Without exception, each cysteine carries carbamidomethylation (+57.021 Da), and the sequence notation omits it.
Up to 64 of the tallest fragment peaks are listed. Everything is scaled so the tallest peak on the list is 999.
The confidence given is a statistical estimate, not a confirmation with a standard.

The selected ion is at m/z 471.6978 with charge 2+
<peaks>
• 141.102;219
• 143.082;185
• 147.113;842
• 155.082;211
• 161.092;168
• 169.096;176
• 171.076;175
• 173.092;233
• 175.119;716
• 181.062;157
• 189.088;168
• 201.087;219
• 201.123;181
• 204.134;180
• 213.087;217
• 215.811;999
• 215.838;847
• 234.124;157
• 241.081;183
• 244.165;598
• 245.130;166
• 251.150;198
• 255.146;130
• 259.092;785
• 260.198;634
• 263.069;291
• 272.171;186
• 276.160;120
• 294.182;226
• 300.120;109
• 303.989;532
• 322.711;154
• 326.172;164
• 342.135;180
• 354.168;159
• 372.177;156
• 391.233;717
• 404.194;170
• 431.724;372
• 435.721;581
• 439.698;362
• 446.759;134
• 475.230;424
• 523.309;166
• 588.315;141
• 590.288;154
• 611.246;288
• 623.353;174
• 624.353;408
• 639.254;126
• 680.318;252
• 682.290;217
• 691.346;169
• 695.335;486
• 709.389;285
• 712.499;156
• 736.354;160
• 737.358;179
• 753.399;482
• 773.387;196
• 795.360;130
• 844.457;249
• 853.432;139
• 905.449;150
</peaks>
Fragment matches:
ion	m/z
y1 +K	147.11
y2 +F	294.18
y3 +P	391.23
y6 +SSD	680.32
y7 +D	795.36
b2 +M[+15.9949]D	263.07
p-CH4SO++	439.70
What it could be:
1) M[+15.9949]DSSDPFK - 90%
Chemical formula: C39H59N9O16S
Calculated monoisotopic mass: 941.3800 Da
Intensity explained: 15%
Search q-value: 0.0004
Protein match: Epidermal growth factor receptor pathway substrate 15 (EPS15, A0A3Q1NM87)
Protein positions: 829-836
Taxon: Bos taurus
Precursor neutral mass: 941.381 Da

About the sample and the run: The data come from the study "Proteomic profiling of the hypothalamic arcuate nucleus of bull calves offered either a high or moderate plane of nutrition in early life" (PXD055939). Organism: Bos taurus. Sample conditions: material: hypothalamic arcuate nucleus. Cleaved with trypsin. Instrument: Q Exactive HF, HCD.